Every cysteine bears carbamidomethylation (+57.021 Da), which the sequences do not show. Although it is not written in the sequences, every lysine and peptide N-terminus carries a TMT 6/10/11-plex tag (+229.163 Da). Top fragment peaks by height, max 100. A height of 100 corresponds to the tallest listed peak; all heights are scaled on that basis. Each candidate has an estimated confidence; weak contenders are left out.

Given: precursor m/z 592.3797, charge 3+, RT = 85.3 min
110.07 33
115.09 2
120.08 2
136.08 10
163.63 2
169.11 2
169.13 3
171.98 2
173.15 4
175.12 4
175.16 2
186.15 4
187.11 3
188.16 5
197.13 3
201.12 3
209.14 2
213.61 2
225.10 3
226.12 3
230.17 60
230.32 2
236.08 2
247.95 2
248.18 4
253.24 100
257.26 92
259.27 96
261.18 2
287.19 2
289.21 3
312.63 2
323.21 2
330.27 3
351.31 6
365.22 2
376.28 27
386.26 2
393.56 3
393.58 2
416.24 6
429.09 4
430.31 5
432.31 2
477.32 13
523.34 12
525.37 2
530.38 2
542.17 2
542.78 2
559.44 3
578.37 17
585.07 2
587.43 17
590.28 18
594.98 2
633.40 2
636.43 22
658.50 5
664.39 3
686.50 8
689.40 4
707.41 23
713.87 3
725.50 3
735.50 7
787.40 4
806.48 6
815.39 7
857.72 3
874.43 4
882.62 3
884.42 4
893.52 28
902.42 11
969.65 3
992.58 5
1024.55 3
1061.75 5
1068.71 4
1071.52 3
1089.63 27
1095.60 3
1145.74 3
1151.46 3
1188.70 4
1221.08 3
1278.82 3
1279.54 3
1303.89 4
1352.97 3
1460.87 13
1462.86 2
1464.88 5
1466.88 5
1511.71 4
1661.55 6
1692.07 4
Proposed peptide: KVPVSVETTK (99%)
Elemental formula: C72[13C]12H146N15[15N]3O22
Theoretical neutral mass: 1774.1173 Da
Error: -0.0 ppm
Share of listed intensity explained: 29%
Cleavages seen: 9 of 9
Taxon: Mytilus galloprovincialis
Observed mass: 1774.117 Da
Order not shown by the fragments: none
Marked peaks: 230.17 cleaved tag, 893.52 y_6, 376.28 y_1, 1089.63 y_8, 707.41 y_4, 587.43 b_1, 578.37 y_3, 477.32 y_2, 686.50 b_2, 806.48 y_5, 992.58 y_7, 658.50 a_2, 689.40 y_4-H2O, 1068.71 b_6, 1188.70 y_9, 882.62 b_4, 969.65 b_5, 559.44 a_1

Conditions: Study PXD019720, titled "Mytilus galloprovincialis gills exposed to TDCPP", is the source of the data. The material is from Mytilus galloprovincialis. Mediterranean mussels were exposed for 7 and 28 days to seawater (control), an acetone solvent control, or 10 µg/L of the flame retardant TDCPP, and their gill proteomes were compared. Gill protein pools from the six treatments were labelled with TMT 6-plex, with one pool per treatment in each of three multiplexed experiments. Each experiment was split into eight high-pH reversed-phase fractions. Experimental condition: run type: fraction series; material: gills; mixed conditions: control, solvent control (acetone) and TDCPP 10 µg/L at 7 and 28 days; extract: high pH reversed-phase peptide fraction; fraction: fraction 6. enzyme=trypsin. What were the spectra measured on? LTQ Orbitrap Elite.